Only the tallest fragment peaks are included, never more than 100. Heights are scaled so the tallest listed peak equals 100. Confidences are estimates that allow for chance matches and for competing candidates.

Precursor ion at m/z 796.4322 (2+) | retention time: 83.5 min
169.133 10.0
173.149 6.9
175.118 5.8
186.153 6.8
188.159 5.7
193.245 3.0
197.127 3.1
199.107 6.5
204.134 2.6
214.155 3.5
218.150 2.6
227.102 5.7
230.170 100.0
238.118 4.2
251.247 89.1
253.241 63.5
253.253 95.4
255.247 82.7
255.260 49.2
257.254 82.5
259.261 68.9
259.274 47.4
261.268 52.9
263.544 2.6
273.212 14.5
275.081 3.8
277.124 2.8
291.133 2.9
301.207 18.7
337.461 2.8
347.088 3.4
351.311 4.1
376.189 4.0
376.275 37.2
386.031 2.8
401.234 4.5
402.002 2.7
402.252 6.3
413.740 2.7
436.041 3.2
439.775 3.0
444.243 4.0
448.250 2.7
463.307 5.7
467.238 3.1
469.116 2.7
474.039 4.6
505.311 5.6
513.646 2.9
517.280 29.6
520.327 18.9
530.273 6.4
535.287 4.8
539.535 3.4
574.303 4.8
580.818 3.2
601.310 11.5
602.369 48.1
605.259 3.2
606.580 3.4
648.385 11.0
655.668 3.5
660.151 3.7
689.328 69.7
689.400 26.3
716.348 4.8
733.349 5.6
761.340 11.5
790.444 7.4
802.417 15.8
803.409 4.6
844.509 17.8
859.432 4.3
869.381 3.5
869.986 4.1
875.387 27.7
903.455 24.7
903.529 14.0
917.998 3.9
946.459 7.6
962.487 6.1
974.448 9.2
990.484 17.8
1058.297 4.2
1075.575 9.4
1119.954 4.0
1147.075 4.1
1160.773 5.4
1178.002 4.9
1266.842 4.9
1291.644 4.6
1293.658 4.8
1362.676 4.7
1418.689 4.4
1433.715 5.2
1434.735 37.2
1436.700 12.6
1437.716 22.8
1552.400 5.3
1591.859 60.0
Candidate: (tmt)-ATDGDLTSPEK(tmt) - secure
PTMs: a TMT 6/10/11-plex tag on the N-terminus and a TMT 6/10/11-plex tag on K11
Formula: C62[13C]8H116N14[15N]2O25
Calculated mass: 1590.8507 Da
Explained intensity: 33%
Bond coverage: 10 of 10
Protein match: Protocadherin Fat 4 (MGAL_10B040811, A0A8B6CNR6)
Protein positions: 2297-2307
Neutral mass: 1590.850 Da
Residues whose order the peaks leave open: none
Ion assignments:
376.275,y1
505.311,y2
602.369,y3
689.400,y4
790.444,y5
903.529,y6
1075.575,y8
1291.644,y10
301.207,b1
402.252,b2
517.280,b3
574.303,b4
689.328,b5
802.417,b6
903.455,b7
990.484,b8
273.212,a1
962.487,a8
1591.859,parent
230.170,cleaved tag
Probable second peptide in the scan: (tmt)-GNEAC(cam)NVTGPEGEPVQGSK(tmt) [z=3] - b2 401.234, y2 463.307, y3 520.327, b3 530.273, b4 601.310, y4 648.385, b5 761.340, y6 844.509, b6 875.387, b7 974.448

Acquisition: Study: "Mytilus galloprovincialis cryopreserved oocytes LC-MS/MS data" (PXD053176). Sample species: Mytilus galloprovincialis. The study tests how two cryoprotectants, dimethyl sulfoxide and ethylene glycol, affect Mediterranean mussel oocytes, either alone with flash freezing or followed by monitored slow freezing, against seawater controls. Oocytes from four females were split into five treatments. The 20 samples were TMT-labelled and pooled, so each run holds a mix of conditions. Recorded for this sample: material: oocytes; multiplexed conditions: seawater control, DMSO 1.5 M, ethylene glycol 1.5 M, each cryoprotectant with flash freezing or monitored slow freezing; fraction: 1. Proteolytic enzyme: trypsin. Tandem mass spectra were obtained on LTQ Orbitrap Elite.